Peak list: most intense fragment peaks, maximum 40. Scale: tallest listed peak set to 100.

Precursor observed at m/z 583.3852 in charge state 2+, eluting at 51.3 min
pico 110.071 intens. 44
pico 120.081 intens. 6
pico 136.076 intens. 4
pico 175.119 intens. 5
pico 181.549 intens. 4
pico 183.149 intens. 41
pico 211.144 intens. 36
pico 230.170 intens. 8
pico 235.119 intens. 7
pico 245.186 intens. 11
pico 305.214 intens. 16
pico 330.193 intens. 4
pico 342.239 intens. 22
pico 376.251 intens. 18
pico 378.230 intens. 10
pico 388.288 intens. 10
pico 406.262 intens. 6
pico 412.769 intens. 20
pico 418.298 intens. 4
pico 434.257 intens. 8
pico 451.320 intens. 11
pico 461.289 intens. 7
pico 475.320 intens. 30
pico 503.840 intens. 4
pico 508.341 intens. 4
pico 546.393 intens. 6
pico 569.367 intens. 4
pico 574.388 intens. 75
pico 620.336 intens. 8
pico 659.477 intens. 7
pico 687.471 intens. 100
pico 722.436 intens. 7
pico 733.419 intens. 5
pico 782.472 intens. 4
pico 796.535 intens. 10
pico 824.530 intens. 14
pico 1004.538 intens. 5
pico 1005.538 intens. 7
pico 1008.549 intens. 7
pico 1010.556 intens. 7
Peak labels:
245.186: y2+
342.239: y3+
376.251: b1+
475.320: b2+
574.388: b3+
687.471: b4+
824.530: b5+
412.769: b5++
461.289: y4-H2O+
546.393: a3+
659.477: a4+
796.535: a5+
183.149: int(PL-CO)
211.144: int(PL)
235.119: int(HP)
110.071: immonium H
305.214: whole tag
Assignment: [TMTpro]-AVVLHPLL
Probability correct: 99%
Modifications: a TMTpro tag on the N-terminus
Chemical formula: C50[13C]7H97N11[15N]2O12
Theoretical neutral mass: 1164.7555 Da
Precursor mass error: +0.3 ppm
Cleavages seen: 6 of 7
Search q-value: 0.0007
From protein: Pleiotropic regulator 1 (Plrg1, Q922V4)
Species: Mus musculus
Neutral mass: 1164.756 Da
Stretches of unproven order: none

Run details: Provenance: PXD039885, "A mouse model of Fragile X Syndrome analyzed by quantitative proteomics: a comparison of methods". Sample from Mus musculus. The sample: material: cerebellum; tmt mix: wild type and Fmr1 knockout. Proteolytic enzyme: trypsin. Fragmentation: HCD; instrument: Orbitrap Eclipse.